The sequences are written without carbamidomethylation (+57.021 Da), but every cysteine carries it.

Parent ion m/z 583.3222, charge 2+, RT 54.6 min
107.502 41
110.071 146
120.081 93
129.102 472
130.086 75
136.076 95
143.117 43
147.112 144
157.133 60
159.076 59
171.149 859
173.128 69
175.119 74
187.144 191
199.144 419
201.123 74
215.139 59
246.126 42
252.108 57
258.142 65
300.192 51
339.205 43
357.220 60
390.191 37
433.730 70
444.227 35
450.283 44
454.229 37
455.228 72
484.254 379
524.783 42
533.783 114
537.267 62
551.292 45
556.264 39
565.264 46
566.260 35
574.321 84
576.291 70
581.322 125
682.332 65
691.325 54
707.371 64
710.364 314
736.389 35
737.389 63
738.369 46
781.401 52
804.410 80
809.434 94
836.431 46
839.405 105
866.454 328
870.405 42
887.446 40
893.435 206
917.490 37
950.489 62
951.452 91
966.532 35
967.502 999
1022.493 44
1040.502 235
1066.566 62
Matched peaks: Imm-F 120.081, y_1-H2O 129.102, y_1-NH3 130.086, y_1 147.112, internal-TG 159.076, a_2 171.149, internal-VT-CO 173.128, b_2 199.144, internal-VT 201.123, internal-VTG 258.142, b_3 300.192, b_4-H2O 339.205, y_7++ 433.730, y_3 450.283, y_8++ 484.254, y_9-H2O++ 524.783, y_9++ 533.783, prec-H2O++ 574.321, y_4 581.322, y_5 710.364, y_6 809.434, y_7 866.454, y_8 967.502, y_9 1066.566
Top candidate: VVTGVEMFRK
Confidence: almost certain, 99%
Monoisotopic mass: 1164.6325 Da
Intensity explained: 65%
Backbone bonds with an ion: 8 of 9
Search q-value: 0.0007
Cleavage: one end was not made by the enzyme
Stretches of unproven order: F8-R9

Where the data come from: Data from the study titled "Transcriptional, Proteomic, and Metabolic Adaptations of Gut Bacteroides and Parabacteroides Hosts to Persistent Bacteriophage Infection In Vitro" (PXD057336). Digestion of the proteins employed trypsin. The measurements used Orbitrap Exploris 480 as the mass spectrometer and HCD for fragmentation.